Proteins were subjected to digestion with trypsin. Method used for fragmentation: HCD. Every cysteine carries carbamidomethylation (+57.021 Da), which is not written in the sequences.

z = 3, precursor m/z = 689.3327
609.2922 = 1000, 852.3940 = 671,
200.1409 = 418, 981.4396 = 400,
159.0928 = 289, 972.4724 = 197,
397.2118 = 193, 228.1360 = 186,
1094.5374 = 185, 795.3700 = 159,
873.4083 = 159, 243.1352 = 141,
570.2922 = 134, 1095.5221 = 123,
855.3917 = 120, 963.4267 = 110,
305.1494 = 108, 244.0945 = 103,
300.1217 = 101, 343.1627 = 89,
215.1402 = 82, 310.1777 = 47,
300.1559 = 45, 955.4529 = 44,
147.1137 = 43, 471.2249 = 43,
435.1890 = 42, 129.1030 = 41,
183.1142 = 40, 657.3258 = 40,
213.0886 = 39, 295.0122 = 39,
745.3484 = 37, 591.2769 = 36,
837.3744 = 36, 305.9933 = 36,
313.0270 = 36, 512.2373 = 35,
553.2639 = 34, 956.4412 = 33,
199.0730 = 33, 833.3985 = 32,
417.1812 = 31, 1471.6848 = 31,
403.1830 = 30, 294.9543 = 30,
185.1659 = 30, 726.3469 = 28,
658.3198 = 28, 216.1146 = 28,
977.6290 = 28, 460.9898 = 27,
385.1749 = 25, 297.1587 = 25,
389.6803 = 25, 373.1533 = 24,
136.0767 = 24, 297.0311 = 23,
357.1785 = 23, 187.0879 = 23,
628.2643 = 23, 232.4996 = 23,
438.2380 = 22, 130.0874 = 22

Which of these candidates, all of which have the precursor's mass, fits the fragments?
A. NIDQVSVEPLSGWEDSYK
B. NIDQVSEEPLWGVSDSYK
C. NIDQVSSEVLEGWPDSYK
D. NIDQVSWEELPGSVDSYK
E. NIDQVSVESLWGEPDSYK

Candidate C, NIDQVSSEVLEGWPDSYK. Ion matches (b and y): 10 for A, 9 for B, 16 for C, 11 for D and 14 for E.

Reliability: almost certain, 99%
Annotated peaks:
y1-H2O	129.1030
y1-NH3	130.0874
immonium Y	136.0767
y1	147.1137
immonium W	159.0928
a2	200.1409
int PD	213.0886
int LE-CO	215.1402
b2	228.1360
int LE	243.1352
int DQ	244.0945
int PDS	300.1217
int LEG	300.1559
y5^2+	305.1494
y2	310.1777
b3	343.1627
int IDQ	357.1785
int EGW	373.1533
y6-NH3^2+	389.6803
y3	397.2118
int VSSE	403.1830
b4	471.2249
y4	512.2373
b5-NH3	553.2639
b5	570.2922
y5-H2O	591.2769
y5	609.2922
b6	657.3258
b7-H2O	726.3469
y6	795.3700
y7	852.3940
b8-H2O	855.3917
b8	873.4083
b9-NH3	955.4529
y8-H2O	963.4267
b9	972.4724
y8	981.4396